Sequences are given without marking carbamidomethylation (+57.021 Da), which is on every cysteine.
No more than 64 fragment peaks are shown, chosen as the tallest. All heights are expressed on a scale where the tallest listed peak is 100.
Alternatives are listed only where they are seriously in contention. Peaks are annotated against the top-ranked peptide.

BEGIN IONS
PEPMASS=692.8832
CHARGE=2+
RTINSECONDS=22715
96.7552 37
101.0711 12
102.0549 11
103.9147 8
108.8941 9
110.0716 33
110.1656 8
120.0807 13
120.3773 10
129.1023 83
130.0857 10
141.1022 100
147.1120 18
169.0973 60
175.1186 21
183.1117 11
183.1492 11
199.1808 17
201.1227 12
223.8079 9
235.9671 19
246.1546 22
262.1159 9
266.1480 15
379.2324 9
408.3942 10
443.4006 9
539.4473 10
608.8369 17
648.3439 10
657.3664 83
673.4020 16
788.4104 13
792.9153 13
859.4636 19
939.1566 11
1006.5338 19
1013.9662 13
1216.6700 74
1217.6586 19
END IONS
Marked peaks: 102.0549 -> Imm-E, 120.0807 -> Imm-F, 141.1022 -> a2, 169.0973 -> b2, 175.1186 -> y1, 246.1546 -> y2, 266.1480 -> b3, 379.2324 -> b4, 608.8369 -> y11++, 657.3664 -> y12++, 673.4020 -> y6, 788.4104 -> y7, 859.4636 -> y8, 1006.5338 -> y9, 1216.6700 -> y11
Sequence: APPLFADLGKEAR (0.99)
PTMs: none
Calculated mass: 1383.7510 Da
Precursor mass error: +0.6 ppm
Matched intensity: 54%
Cleavages seen: 9 of 12
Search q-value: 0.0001
Neutral mass: 1383.752 Da

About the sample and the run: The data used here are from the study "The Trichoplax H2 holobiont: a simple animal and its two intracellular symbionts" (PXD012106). The sample derives from Trichoplax sp. H2. Metaproteomics of whole Trichoplax H2 animals hosting two intracellular bacterial symbionts. Pooled samples of 10 or 30 individuals were analysed to characterise symbiont physiology. No experimental contrast between conditions is designed. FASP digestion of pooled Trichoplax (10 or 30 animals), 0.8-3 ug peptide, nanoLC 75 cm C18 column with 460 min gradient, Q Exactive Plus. Proteolytic enzyme: trypsin. Fragmentation | HCD.